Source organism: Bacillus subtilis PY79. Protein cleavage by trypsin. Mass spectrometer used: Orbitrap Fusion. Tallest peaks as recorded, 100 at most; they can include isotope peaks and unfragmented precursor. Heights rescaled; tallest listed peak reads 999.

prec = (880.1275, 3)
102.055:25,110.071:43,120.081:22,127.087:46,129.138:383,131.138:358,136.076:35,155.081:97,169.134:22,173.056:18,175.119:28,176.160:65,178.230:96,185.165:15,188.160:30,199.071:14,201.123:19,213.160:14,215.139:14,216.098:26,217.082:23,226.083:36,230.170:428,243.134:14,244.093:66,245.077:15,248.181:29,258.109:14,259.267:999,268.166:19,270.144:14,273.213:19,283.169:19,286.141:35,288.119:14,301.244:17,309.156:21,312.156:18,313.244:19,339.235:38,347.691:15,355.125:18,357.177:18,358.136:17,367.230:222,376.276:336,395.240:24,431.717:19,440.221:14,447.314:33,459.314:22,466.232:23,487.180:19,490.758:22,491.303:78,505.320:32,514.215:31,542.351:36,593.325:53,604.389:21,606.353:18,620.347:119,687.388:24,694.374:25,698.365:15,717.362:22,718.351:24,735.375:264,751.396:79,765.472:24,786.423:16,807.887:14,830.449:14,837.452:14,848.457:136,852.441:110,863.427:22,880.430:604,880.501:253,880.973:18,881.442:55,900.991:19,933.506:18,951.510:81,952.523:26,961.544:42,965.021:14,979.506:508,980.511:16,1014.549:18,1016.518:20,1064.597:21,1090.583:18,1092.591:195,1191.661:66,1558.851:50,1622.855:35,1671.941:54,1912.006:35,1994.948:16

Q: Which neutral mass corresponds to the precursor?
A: The value is 2637.361 Da, the product of (m/z − 1.00728) and 3.

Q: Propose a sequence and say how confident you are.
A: {"(+229.16)-HPETGEVLVNENELIDEDK(+229.16)": "99%"}

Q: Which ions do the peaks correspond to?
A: y1 +K(+229.16) 376.276; y2 +D 491.303; y3 +E 620.347; y4 +D 735.375; y5 +I 848.457; y6 +L 961.544; y7 +E 1090.583; b1 +(+229.16)-H 367.230; b3 +PE 593.325; b4 +T 694.374; b4++ 347.691; b5 +G 751.396; b7 +EV 979.506; b8 +L 1092.591; b9 +V 1191.661; y4-H2O 717.362; y4-NH3 718.351; b6-H2O++ 431.717; a1 339.235; a7 951.510; a8 1064.597; int(VL-CO) 185.165; int(VL) 213.160; int(EL-CO) 215.139; int(NE-CO) 216.098; int(DE-CO) 217.082; int(NE-H2O) 226.083; int(EL) 243.134; int(NE) 244.093; int(DE) 245.077; int(GEV) 286.141; int(ETG) 288.119; int(NEL) 357.177; int(NEN) 358.136; int(NENE) 487.180; int(PETGE) 514.215; imm(E) 102.055; imm(H) 110.071; intact tag 230.170; reporter 129.138; reporter 131.138; b7 M+1 980.511